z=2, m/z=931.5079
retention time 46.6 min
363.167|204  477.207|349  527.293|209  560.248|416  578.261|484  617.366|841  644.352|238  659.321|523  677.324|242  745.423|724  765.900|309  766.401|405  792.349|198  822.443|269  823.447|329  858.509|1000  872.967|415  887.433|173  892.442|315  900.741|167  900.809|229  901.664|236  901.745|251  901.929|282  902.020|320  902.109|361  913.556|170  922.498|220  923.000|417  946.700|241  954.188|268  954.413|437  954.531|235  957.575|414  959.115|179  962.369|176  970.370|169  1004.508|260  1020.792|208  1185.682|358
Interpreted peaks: y5 617.366; y6 +Q 745.423; y7 +I 858.509; y8 +V 957.575; y10 +DL 1185.682; b3 +SFQ 363.167; b4 +N 477.207; b5 +T 578.261; b6 +V 677.324; b7 +D 792.349; b9 +LV 1004.508; b13²⁺ 765.900; b14²⁺ +L 822.443; b15²⁺ +T 872.967; b5-H2O 560.248; b6-H2O 659.321; b8-H2O 887.433; prec-H2O²⁺ 922.498; prec-NH3²⁺ 923.000; internal IQRE 527.293; b13²⁺ M+1 766.401
Leading candidate: SFQNTVDLVIQRELTV, secure
Mods: none; Monoisotopic mass: 1860.9945 Da; Intensity explained: 64%; Backbone bonds with an ion: 12 of 15; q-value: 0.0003; From protein: Leucine-rich repeat-containing protein 7 (Lrrc7, Q80TE7); Taxon: Mus musculus; Neutral mass: 1861.001 Da; Order taken from the database: S1-Q3, R12-E13

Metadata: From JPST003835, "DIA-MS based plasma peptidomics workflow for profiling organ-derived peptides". Sample organism: Mus musculus. Conditions of this sample: material: hippocampus; extract: endogenous peptide extract. Take into account that no protease digestion was applied to these peptides. Spectrometer: timsTOF HT.